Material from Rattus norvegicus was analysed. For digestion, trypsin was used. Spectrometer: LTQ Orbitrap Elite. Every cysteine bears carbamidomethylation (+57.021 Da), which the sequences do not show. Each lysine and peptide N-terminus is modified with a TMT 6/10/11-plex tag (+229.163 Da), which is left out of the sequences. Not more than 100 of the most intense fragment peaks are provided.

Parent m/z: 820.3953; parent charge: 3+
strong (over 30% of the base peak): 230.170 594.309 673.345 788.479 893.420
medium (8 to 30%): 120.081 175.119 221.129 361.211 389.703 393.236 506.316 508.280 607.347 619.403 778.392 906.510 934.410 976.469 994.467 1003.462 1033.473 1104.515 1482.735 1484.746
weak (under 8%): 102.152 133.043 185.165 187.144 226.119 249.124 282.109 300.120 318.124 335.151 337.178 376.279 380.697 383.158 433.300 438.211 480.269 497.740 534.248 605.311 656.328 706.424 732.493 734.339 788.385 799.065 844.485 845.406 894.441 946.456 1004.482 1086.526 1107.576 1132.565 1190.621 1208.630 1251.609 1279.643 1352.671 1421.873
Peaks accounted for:
  175.119 y1 +R
  335.151 y2 +C
  673.345 y5 +PQL
  337.178 y5^2+
  788.385 y6 +D
  845.406 y7 +G
  946.456 y8 +T
  1003.462 y9 +G
  1104.515 y10 +T
  480.269 b2 +SY
  594.309 b3 +N
  778.392 b5 +PS
  893.420 b6 +D
  994.467 b7 +T
  318.124 y2-NH3
  656.328 y5-NH3
  976.469 b7-H2O
  221.129 internal-TF-CO
  226.119 internal-PQ
  249.124 internal-TF
  282.109 internal-PSD-H2O
  300.120 internal-PSD
  120.081 immonium F
  133.043 immonium C(cam)
  230.170 cleaved tag
Sequences that fit: {"SYNPSDTITFTGTGDPQLCR": "99%"}
Modifications: only the fixed ones; Chemical formula: C102[13C]4H164N27[15N]O37S; Theoretical neutral mass: 2458.1637 Da; Error: +0.1 ppm; Matched intensity: 58%; Protein: Ectonucleoside triphosphate diphosphohydrolase 3 (Entpd3, A0A0G2K5S7); Measured neutral mass: 2458.164 Da; Order taken from the database: S1-Y2, P4-S5, I8-F10, P16-L18